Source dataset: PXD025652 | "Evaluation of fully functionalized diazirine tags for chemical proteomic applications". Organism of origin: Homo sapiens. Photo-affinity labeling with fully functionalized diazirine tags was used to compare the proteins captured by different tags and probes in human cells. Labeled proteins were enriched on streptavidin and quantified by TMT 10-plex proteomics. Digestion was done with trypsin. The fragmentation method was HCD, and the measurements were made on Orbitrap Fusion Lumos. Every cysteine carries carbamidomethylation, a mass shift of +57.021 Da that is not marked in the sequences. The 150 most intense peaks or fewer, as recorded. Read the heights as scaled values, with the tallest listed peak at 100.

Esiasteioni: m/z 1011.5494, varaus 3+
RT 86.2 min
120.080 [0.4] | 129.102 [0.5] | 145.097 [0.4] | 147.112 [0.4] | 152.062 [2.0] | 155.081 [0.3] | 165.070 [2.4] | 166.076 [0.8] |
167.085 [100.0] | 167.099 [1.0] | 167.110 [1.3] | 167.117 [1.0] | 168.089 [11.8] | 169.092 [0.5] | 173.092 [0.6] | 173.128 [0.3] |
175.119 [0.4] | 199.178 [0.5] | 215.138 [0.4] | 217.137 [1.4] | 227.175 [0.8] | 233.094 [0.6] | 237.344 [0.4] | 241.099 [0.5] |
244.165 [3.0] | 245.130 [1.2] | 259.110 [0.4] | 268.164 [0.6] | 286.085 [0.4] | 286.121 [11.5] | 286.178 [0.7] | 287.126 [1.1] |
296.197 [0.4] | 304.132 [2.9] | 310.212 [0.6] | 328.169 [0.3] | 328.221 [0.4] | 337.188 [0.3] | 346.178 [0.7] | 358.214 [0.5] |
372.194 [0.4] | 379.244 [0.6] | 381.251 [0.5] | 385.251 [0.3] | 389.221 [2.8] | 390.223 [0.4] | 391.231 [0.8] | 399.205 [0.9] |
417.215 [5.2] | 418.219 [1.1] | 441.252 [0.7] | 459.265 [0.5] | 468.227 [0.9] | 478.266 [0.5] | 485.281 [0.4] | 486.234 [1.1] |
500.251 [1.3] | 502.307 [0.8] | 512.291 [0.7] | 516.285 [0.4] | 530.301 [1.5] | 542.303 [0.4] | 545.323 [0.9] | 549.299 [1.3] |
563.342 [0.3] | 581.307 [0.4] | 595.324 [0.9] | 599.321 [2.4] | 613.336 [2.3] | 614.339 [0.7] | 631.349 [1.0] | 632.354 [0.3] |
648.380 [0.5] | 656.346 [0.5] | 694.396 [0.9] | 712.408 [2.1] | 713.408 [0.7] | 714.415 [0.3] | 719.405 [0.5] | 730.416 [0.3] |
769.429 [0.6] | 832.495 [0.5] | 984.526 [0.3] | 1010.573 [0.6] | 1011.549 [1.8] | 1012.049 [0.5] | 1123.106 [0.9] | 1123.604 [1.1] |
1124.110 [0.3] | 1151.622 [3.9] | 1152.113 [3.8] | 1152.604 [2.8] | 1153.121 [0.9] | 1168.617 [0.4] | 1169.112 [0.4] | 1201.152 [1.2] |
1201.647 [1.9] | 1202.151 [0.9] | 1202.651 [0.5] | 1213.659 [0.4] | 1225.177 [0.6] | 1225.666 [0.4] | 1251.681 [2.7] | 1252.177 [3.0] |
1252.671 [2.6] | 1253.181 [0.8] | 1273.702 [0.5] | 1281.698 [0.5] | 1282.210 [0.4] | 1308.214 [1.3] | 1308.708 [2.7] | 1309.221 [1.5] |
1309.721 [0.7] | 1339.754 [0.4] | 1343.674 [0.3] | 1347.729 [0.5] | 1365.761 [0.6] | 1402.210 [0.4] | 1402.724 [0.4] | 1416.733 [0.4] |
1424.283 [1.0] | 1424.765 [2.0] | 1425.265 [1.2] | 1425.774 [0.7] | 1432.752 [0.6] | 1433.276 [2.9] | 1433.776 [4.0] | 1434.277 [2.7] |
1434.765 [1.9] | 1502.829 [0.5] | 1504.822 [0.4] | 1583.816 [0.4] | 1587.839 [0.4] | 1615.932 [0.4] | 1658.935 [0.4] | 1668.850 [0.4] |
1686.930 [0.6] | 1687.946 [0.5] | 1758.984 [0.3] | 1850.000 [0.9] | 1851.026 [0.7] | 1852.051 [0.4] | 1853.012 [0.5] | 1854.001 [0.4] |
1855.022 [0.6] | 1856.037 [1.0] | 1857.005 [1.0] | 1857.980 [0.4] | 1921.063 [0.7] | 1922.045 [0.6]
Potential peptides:
  LLYRATMILTVGGTAYAIYELAVASFPK (0.60)
Fragment annotation:
120.080 immonium F
129.102 y1-H2O
147.112 y1
199.178 a2
227.175 b2
244.165 y2
391.231 y3
478.266 y4
549.299 y5
631.349 y6-NH3
632.354 y6-NH3 13C
648.380 y6
719.405 y7
832.495 y8
1011.549 prec 3+
1308.708 y12
1309.721 y12 13C
1857.005 y18